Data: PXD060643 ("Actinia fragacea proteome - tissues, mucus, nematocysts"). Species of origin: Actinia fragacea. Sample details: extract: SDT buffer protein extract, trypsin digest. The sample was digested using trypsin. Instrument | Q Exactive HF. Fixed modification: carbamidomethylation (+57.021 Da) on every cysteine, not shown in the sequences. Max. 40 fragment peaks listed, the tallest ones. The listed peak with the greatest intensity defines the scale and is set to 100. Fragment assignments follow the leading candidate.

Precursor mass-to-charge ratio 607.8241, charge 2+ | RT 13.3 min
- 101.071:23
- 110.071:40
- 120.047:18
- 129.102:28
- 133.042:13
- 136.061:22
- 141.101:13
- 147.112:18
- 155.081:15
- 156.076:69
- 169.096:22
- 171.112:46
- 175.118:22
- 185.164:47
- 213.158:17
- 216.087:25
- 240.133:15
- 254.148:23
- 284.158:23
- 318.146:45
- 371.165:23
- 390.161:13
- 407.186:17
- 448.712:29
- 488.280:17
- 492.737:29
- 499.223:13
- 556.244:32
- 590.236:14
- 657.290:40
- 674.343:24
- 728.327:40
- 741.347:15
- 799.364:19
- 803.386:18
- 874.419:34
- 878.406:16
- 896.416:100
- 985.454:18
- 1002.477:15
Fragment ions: 147.112 (y1+ +K) | 488.280 (y5+) | 674.343 (y7+ +GE) | 803.386 (y8+ +E) | 874.419 (y9+ +A) | 1002.477 (y10+ +Q) | 213.158 (b2+ +IV) | 129.102 (y1-H2O+) | 985.454 (y10-NH3+) | 492.737 (y10-H2O++) | 185.164 (a2+) | 101.071 (imm Q)
Proposed peptides:
* IVQAEGEAQAAK: very high, 99%
Modifications: none | Elemental formula: C51H87N15O19 | Calculated mass: 1213.6303 Da | Error: +2.8 ppm | Intensity explained: 27% | From protein: Prohibitin (LOC116300145, A0A6P8IE11) | Observed mass: 1213.634 Da